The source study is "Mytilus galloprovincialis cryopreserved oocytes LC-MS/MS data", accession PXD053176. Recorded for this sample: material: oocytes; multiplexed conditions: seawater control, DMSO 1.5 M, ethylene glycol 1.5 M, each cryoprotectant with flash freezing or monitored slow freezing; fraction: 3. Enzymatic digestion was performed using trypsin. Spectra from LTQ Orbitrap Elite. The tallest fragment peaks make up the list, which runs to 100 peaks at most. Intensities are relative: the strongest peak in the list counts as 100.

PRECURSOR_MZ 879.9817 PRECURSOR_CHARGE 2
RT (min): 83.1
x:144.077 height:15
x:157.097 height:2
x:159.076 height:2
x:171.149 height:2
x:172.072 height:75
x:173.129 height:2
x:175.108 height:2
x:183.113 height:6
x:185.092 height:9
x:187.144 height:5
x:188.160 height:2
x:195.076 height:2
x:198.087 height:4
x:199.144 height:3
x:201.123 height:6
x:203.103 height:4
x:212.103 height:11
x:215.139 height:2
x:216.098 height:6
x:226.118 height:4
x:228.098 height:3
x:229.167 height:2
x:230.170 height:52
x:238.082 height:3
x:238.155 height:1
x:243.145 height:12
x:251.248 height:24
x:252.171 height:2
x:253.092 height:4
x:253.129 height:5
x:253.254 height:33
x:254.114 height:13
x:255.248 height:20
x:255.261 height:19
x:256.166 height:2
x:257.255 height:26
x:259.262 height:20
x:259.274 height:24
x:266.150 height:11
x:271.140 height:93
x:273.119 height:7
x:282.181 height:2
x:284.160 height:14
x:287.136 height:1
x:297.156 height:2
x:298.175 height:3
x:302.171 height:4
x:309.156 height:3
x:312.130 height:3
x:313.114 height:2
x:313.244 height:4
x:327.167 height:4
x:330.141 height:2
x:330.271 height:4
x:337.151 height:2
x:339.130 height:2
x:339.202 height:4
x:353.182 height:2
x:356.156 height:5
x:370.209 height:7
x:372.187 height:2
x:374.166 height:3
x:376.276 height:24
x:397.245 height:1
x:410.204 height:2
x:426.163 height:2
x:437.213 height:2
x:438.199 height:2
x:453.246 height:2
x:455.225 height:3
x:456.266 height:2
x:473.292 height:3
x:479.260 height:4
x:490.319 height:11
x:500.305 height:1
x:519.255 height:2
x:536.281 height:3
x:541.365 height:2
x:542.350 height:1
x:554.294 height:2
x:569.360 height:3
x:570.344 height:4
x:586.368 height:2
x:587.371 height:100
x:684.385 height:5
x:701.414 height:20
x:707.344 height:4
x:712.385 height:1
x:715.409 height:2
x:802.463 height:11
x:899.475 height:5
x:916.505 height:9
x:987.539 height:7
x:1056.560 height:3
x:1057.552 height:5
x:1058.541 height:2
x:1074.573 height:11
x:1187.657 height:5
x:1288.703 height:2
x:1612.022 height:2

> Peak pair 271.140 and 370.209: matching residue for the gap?
A gap of 99.069 fits valine (V), residue mass 99.068.

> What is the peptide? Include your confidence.
NGVVTTISANTNPNK[+229.1629] (0.99)

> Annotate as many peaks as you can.
* 376.276 = y1
* 490.319 = y2
* 587.371 = y3
* 701.414 = y4
* 802.463 = y5
* 916.505 = y6
* 987.539 = y7
* 1074.573 = y8
* 1187.657 = y9
* 1288.703 = y10
* 172.072 = b2
* 271.140 = b3
* 370.209 = b4
* 1058.541 = b11
* 473.292 = y2-NH3
* 569.360 = y3-H2O
* 570.344 = y3-NH3
* 684.385 = y4-NH3
* 899.475 = y6-NH3
* 1056.560 = y8-H2O
* 1057.552 = y8-NH3
* 253.129 = b3-H2O
* 254.114 = b3-NH3
* 353.182 = b4-NH3
* 453.246 = b5-H2O
* 554.294 = b6-H2O
* 144.077 = a2
* 243.145 = a3
* 157.097 = int. GV
* 159.076 = int. SA
* 171.149 = int. VV-CO
* 173.129 = int. VT-CO
* 175.108 = int. TT-CO
* 183.113 = int. VT-H2O
* 185.092 = int. TT-H2O
* 187.144 = int. TI-CO
* 198.087 = int. NT-H2O
* 199.144 = int. VV
* 201.123 = int. VT
* 203.103 = int. TT
* 212.103 = int. NP
* 215.139 = int. TI
* 216.098 = int. NT
* 256.166 = int. GVV
* 273.119 = int. SAN
* 284.160 = int. VTT-H2O
* 287.136 = int. ANT
* 302.171 = int. VTT
* 312.130 = int. NTN-H2O
* 330.141 = int. NTN
* 374.166 = int. SANT
* 230.170 = tag ion